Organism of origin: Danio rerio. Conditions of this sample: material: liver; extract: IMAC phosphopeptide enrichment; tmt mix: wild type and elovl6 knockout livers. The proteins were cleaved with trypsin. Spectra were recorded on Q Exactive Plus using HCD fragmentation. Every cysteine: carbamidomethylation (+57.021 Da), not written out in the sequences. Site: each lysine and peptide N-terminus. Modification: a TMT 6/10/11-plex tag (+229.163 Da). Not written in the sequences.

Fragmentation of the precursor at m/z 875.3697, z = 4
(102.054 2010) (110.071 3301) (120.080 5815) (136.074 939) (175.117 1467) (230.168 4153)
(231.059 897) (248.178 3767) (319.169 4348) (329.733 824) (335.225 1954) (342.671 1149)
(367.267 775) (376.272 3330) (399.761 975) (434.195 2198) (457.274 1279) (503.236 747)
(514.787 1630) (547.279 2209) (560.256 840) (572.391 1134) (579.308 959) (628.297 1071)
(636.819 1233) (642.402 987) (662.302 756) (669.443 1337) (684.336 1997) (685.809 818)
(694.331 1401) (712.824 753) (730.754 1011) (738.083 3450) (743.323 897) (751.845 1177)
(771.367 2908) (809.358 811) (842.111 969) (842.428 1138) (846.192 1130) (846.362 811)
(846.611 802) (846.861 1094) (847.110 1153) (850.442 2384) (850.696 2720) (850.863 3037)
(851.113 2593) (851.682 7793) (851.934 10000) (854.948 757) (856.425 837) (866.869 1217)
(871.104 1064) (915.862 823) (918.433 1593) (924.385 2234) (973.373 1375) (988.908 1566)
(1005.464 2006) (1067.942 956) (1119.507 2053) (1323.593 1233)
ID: KAAS[Phospho]DDEDDDDDDETGFNSFSHLDSGR
Posterior probability: 99%
Other contenders: none close
Mods: phosphorylation on S4
Calculated monoisotopic mass: 3497.4422 Da
Error: +2.1 ppm
Bonds covered: 17 of 26
Organism: Danio rerio
Residues whose order the peaks leave open: K1-A2, A3-E7, G16-F17, S25-G26
Fragment ions:
ion	m/z
immonium E	102.054
immonium H	110.071
immonium F	120.080
y1	175.117
whole tag	230.168
DD internal	231.059
y3	319.169
b2^2	329.733
y6^2	342.671
b4-H3PO4^2	399.761
y4	434.195
b5-H3PO4^2	457.274
y9^2	503.236
b6-H3PO4^2	514.787
y5	547.279
y10^2	560.256
b7-H3PO4^2	579.308
b7^2	628.297
b8-H3PO4^2	636.819
y12^2	662.302
y6	684.336
b8^2	685.809
b9-H3PO4^2	694.331
y13^2	712.824
b9^2	743.323
b10-H3PO4^2	751.845
y7	771.367
b11-H3PO4^2	809.358
parent-H3PO4^4	850.863
parent-H3PO4^4+i	851.113
b12-H3PO4^2	866.869
parent-NH3^4	871.104
b12^2	915.862
y8	918.433
b13-H3PO4^2	924.385
b13^2	973.373
b14-H3PO4^2	988.908
y9	1005.464
b16-H3PO4^2	1067.942
y10	1119.507
y12	1323.593